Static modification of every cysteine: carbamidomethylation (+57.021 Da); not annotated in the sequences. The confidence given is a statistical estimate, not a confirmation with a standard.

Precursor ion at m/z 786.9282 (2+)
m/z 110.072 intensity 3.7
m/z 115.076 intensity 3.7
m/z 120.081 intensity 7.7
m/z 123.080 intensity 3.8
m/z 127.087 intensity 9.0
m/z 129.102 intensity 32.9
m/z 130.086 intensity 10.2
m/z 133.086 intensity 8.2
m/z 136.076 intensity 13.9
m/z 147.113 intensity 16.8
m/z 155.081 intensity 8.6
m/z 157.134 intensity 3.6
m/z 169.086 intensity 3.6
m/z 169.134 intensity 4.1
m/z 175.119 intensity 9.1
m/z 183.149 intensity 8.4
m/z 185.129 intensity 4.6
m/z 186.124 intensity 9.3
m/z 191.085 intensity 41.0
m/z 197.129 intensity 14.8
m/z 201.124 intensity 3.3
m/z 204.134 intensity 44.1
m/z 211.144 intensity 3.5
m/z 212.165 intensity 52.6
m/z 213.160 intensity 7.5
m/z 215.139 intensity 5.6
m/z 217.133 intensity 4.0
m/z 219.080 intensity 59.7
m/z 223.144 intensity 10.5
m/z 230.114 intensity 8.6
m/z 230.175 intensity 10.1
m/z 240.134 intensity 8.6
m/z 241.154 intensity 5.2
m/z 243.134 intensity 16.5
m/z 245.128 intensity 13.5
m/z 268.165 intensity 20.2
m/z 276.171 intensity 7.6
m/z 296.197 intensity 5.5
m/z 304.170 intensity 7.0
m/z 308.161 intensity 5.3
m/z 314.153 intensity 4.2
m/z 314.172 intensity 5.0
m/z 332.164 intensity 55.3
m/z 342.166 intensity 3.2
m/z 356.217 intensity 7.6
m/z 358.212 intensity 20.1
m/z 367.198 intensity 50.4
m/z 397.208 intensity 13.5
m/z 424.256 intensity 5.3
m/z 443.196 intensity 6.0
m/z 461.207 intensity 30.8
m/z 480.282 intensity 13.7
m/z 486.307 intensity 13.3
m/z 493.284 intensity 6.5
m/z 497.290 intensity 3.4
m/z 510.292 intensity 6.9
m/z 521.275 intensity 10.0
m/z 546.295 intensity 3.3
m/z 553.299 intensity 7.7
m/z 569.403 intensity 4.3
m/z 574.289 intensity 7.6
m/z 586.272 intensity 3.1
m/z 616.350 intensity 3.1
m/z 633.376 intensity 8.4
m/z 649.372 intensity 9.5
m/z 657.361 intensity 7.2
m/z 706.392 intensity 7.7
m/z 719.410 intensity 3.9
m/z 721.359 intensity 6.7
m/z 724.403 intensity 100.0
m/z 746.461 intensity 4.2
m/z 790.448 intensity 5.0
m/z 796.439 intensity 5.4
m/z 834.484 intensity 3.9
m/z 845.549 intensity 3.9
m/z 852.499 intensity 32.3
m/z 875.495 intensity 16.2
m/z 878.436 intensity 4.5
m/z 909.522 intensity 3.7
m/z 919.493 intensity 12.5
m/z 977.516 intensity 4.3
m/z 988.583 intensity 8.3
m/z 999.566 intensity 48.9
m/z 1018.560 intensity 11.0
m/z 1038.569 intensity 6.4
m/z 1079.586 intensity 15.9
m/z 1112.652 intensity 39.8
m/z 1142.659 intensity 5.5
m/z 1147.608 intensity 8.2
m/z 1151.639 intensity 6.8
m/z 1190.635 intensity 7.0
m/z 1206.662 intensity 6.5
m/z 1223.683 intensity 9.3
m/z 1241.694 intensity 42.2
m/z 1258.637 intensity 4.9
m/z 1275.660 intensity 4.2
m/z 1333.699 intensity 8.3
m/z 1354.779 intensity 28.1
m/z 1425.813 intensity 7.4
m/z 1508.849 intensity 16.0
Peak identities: 147.113 = y1, 204.134 = y2, 367.198 = y3, 480.282 = y4, 724.403 = y6, 852.499 = y7, 999.566 = y8, 1112.652 = y9, 1241.694 = y10, 1354.779 = y11, 1425.813 = y12, 219.080 = b2, 332.164 = b3, 461.207 = b4, 574.289 = b5, 721.359 = b6, 1206.662 = b10, 129.102 = y1-H2O, 130.086 = y1-NH3, 186.124 = y2-H2O, 1223.683 = y10-H2O, 155.081 = b2-CH4SO, 268.165 = b3-CH4SO, 314.153 = b3-H2O, 397.208 = b4-CH4SO, 443.196 = b4-H2O, 510.292 = b5-CH4SO, 657.361 = b6-CH4SO, 1142.659 = b10-CH4SO, 191.085 = a2, 304.170 = a3, 546.295 = a5, 157.134 = int. AL-CO, 185.129 = int. AL, 215.139 = int. LE-CO, 217.133 = int. PF-CO, 243.134 = int. LE, 245.128 = int. PF, 276.171 = int. FK, 314.172 = int. ALE, 356.217 = int. LEL, 358.212 = int. PFI, 486.307 = int. LFKP, 521.275 = int. PFIY, 120.081 = Imm-F, 136.076 = Imm-Y
Assignment: M[Oxidation]ALELFKPFIYGK, 0.99
PTMs: oxidation on M1
Monoisotopic mass: 1571.8422 Da
Matched intensity: 69%
Bonds covered: 11 of 12
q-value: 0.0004
Measured neutral mass: 1571.842 Da

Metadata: Protein cleavage by trypsin. Source instrument: Q Exactive. Multiply charged fragments may be listed at their singly charged m/z, since the data were charge-deconvoluted.